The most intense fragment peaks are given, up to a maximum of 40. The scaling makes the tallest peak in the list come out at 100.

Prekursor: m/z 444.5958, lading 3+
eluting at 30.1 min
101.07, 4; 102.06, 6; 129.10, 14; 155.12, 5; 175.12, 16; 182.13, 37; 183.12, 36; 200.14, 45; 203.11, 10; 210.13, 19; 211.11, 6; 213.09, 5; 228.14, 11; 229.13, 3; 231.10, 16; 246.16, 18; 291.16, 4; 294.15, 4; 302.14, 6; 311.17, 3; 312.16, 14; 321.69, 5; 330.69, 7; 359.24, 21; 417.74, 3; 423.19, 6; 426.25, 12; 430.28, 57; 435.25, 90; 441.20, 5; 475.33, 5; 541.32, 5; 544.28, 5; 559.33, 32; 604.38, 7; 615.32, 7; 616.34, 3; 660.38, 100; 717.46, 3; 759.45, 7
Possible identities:
1. KATQDALESLKK (good, 90%)
Formula: C57H102N16O20; Explained intensity: 25%; Cleavages seen: 5 of 11; Order not shown by the fragments: K1-A2, T3-D5, S9-K12
Assigned peaks:
101.07, 4 = Imm-Q; 102.06, 6 = Imm-E; 129.10, 14 = y1-H2O; 155.12, 5 = none; 175.12, 16 = none; 182.13, 37 = b2-H2O; 183.12, 36 = b2-NH3; 200.14, 45 = b2; 203.11, 10 = none; 210.13, 19 = none; 211.11, 6 = none; 213.09, 5 = none; 228.14, 11 = none; 229.13, 3 = none; 231.10, 16 = none; 246.16, 18 = none; 291.16, 4 = none; 294.15, 4 = none; 302.14, 6 = none; 311.17, 3 = none; 312.16, 14 = none; 321.69, 5 = none; 330.69, 7 = none; 359.24, 21 = none; 417.74, 3 = none; 423.19, 6 = none; 426.25, 12 = none; 430.28, 57 = none; 435.25, 90 = none; 441.20, 5 = none; 475.33, 5 = y4; 541.32, 5 = none; 544.28, 5 = b5; 559.33, 32 = none; 604.38, 7 = y5; 615.32, 7 = b6; 616.34, 3 = none; 660.38, 100 = none; 717.46, 3 = y6; 759.45, 7 = none

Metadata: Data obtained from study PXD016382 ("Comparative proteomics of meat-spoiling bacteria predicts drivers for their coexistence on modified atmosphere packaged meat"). Conditions of this sample: material: bacterial cells; medium: meat simulation medium; time: exponential growth phase. Peptides were produced with trypsin as the protease. Run on Q Exactive HF-X, fragmented with HCD.